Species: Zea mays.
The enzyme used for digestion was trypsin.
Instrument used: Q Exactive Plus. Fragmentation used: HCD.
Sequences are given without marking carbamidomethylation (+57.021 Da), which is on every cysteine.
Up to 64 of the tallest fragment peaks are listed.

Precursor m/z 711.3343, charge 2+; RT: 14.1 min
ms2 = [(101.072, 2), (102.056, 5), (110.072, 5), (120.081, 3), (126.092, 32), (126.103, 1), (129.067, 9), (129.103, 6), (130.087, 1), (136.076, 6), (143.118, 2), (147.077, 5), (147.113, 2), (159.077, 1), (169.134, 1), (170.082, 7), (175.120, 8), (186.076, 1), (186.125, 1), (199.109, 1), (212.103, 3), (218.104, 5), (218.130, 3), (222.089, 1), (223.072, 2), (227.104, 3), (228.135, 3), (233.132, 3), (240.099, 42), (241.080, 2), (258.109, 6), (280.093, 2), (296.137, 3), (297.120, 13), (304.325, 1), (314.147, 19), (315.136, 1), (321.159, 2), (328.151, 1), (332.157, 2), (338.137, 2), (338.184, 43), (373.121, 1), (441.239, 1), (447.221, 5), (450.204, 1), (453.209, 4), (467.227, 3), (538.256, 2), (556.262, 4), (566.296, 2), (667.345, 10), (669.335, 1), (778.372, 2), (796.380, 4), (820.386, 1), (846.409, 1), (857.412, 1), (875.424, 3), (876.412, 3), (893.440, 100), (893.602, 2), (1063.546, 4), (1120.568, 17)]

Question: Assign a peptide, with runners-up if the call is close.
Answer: EQGK[+86.0004]PETLDYR 99%

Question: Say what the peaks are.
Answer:
- y1, 175.120
- y2, 338.184
- y3, 453.209
- y4, 566.296
- y5, 667.345
- y6, 796.380
- y7, 893.440
- y7++, 447.221
- b2, 258.109
- y2-NH3, 321.159
- y6-H2O, 778.372
- y7-H2O, 875.424
- y7-NH3, 876.412
- b2-H2O, 240.099
- b2-NH3, 241.080
- b3-H2O, 297.120
- a1, 102.056
- int. PE-CO, 199.109
- int. PE, 227.104
- int. PET, 328.151
- int. PETL, 441.239
- int. PETLD, 556.262
- Q immonium, 101.072
- Y immonium, 136.076